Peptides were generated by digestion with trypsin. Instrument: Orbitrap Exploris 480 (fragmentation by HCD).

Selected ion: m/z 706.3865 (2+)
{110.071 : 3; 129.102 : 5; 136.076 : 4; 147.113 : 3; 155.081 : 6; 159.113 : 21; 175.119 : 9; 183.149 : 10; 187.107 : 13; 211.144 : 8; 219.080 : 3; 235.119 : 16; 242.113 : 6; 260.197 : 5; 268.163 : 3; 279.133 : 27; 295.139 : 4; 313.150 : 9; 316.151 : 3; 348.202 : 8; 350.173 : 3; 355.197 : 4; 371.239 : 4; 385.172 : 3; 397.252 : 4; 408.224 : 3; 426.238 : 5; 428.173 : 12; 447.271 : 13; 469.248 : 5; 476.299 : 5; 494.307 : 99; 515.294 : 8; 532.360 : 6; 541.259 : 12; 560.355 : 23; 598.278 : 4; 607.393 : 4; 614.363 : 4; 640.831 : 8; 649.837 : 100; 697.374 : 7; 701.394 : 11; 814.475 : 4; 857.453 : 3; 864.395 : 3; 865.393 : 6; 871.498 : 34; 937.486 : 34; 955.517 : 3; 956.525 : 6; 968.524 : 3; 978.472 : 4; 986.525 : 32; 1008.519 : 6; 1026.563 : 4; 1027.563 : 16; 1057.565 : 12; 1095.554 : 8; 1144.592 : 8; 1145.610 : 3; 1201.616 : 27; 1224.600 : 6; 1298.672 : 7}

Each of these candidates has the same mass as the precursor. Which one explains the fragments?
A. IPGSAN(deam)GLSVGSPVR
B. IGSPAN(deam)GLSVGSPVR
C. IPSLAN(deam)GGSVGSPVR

A

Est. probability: 90%
Peak identities:
m/z 175.119: y1
m/z 371.239: y3
m/z 515.294: y5
m/z 614.363: y6
m/z 701.394: y7
m/z 814.475: y8
m/z 871.498: y9
m/z 986.525: y10
m/z 1057.565: y11
m/z 1144.592: y12
m/z 1201.616: y13
m/z 1298.672: y14
m/z 649.837: y14++
m/z 211.144: b2
m/z 268.163: b3
m/z 355.197: b4
m/z 426.238: b5
m/z 541.259: b6
m/z 598.278: b7
m/z 968.524: y10-H2O
m/z 640.831: y14-H2O++
m/z 408.224: b5-H2O
m/z 183.149: a2
m/z 697.374: precursor-H2O++
m/z 155.081: internal-PG
m/z 159.113: internal-SV-CO
m/z 187.107: internal-SV
m/z 242.113: internal-PGS
m/z 313.150: internal-PGSA
m/z 428.173: internal-PGSAN(deam)